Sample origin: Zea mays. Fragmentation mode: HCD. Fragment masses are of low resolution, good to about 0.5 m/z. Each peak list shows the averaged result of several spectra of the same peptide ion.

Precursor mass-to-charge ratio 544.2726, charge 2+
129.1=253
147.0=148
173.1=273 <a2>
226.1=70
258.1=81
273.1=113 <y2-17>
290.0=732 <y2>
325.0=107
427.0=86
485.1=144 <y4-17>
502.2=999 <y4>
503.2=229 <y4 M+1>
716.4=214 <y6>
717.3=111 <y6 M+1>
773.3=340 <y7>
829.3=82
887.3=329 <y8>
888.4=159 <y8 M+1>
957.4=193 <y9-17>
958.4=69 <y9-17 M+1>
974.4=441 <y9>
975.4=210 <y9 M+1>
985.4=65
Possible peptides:
#1 ISNGTIPDDR (0.99)
PTMs: none; Matched intensity: 84%; Order taken from the database: T5-I6, P7-D8, D9-R10